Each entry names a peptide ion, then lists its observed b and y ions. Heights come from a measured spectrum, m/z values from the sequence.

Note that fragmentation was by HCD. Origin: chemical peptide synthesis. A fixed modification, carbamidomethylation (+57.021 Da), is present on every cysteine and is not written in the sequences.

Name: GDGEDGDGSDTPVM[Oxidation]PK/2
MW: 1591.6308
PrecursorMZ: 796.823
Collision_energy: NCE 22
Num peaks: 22
147.113 59 y1
230.077 50 b3
244.166 708 y2
359.120 227 b4
391.201 328 y3
474.147 311 b5
587.322 999 y5
617.766 95 y12(2+)
646.195 278 b7
682.288 82 y13(2+)
688.370 280 y6
710.798 332 y14(2+)
803.397 318 y7
890.429 165 y8
905.276 145 b10
947.450 532 y9
1006.323 333 b11
1062.477 189 y10
1119.499 436 y11
1202.444 105 b13
1234.526 340 y12
1349.480 242 b14

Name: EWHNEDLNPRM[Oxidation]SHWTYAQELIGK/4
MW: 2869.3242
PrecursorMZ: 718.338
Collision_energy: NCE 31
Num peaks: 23
147.113 420 y1
204.134 999 y2
227.098 95 b3(2+)
284.119 44 b4(2+)
317.218 334 y3
430.302 136 y4
453.188 406 b3
511.779 48 y9(2+)
559.345 98 y5
567.231 33 b4
687.404 143 y6
728.650 93 b17(3+)
758.441 334 y7
806.722 101 y20(3+)
811.301 86 b6
814.350 155 b19(3+)
831.858 147 b13(2+)
852.408 235 y21(3+)
868.433 318 y14(2+)
921.504 435 y8
1022.552 354 y9
1208.631 103 y10
1209.579 96 y20(2+)

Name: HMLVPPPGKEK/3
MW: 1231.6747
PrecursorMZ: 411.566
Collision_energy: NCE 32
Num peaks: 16
147.113 30 y1
241.133 10 b4(2+)
269.107 237 b2
276.155 42 y2
279.666 16 y5(2+)
289.660 25 b5(2+)
328.192 85 y6(2+)
376.719 73 y7(2+)
382.191 330 b3
404.250 36 y3
461.272 99 y4
481.259 999 b4
558.325 534 y5
578.312 36 b5
655.377 282 y6
752.430 31 y7

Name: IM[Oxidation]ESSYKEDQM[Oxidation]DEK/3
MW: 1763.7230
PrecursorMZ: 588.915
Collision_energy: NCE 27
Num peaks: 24
147.113 53 y1
261.127 265 b2
276.155 211 y2
390.169 64 b3
391.182 19 y3
455.677 10 y7(2+)
477.201 16 b4
492.721 21 b8(2+)
519.724 31 y8(2+)
538.218 12 y4
550.234 22 b9(2+)
564.233 10 b5
601.256 22 y9(2+)
644.772 66 y10(2+)
666.276 42 y5
687.781 11 b11(2+)
688.288 260 y11(2+)
727.297 18 b6
745.295 141 b12(2+)
752.809 999 y12(2+)
781.303 62 y6
826.327 777 y13(2+)
910.346 78 y7
1038.441 18 y8

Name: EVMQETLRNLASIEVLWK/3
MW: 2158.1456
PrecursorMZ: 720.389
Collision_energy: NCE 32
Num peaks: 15
147.113 719 y1
229.118 410 b2
333.192 999 y2
446.276 399 y3
545.345 274 y4
607.814 198 b10(2+)
664.888 172 y11(2+)
674.387 373 y5
771.954 282 y13(2+)
787.471 321 y6
836.475 957 y14(2+)
874.503 600 y7
900.504 534 y15(2+)
945.540 541 y8
966.025 931 y16(2+)

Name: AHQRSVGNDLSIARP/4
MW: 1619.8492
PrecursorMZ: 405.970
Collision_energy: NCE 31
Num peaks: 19
116.071 72 y1
209.103 463 b2
272.166 43 y5(2+)
272.172 43 y2
290.651 24 b5(2+)
337.162 29 b3
340.185 115 b6(2+)
343.209 705 y3
368.696 131 b7(2+)
425.718 283 b8(2+)
456.293 439 y4
483.231 999 b9(2+)
539.773 42 b10(2+)
543.325 955 y5
580.295 32 b5
679.363 37 b6
736.385 51 b7
850.428 31 b8
965.455 130 b9

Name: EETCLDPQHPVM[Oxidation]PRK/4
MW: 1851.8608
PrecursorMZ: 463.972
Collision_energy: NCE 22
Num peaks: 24
147.113 10 y1
259.092 61 b2
274.155 7 y4(2+)
294.166 6 y7(3+)
360.140 10 b3
369.203 711 y9(3+)
372.215 86 y6(2+)
400.267 27 y3
407.545 407 y10(3+)
440.745 105 y7(2+)
445.240 168 y11(3+)
498.583 442 y12(3+)
504.774 28 y8(2+)
520.171 87 b4
532.266 518 y13(3+)
547.302 16 y4
553.300 999 y9(2+)
575.280 13 y14(3+)
610.814 246 y10(2+)
633.255 34 b5
743.423 66 y6
747.371 17 y12(2+)
748.282 16 b6
880.482 13 y7

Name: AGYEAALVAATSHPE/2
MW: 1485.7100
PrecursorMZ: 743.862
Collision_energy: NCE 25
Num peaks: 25
148.060 55 y1
245.113 209 y2
292.129 164 b3
382.172 176 y3
406.201 10 y8(2+)
421.172 238 b4
469.204 103 y4
492.209 276 b5
563.246 460 b6
570.252 303 y5
641.289 472 y6
670.336 63 b14(2+)
676.330 476 b7
679.833 20 y13(2+)
712.326 999 y7
775.398 278 b8
811.394 900 y8
846.436 145 b9
917.473 68 b10
924.479 624 y9
995.516 521 y10
1018.520 21 b11
1066.553 339 y11
1195.595 93 y12
1242.611 24 b13